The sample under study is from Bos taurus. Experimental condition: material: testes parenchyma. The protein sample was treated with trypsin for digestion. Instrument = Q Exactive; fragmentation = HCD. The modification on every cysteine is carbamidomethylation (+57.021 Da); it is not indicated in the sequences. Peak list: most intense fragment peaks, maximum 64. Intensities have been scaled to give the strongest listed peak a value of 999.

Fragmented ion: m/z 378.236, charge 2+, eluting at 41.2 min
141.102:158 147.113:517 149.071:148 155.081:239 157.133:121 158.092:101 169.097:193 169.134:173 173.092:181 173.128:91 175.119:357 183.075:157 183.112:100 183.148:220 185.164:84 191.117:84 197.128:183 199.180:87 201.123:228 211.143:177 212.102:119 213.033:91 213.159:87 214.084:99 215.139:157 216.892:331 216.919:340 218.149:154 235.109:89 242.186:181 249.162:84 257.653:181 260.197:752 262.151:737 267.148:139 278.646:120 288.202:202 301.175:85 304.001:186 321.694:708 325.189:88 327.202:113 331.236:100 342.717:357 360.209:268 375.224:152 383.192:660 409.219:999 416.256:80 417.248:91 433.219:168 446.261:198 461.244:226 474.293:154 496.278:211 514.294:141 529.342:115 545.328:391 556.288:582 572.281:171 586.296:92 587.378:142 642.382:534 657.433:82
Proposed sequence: IPVADIK
Match probability: 0.50
Close rivals: LPVADIK (confidence 0.50)
Precursor neutral mass: 754.457 Da
Annotation under the best match:
147.11  y1
183.15  a2
211.14  b2
242.19  y2-H2O
260.20  y2
321.69  y6 2+
375.22  y3
383.19  PVAD internal
446.26  y4
496.28  b5
545.33  y5
642.38  y6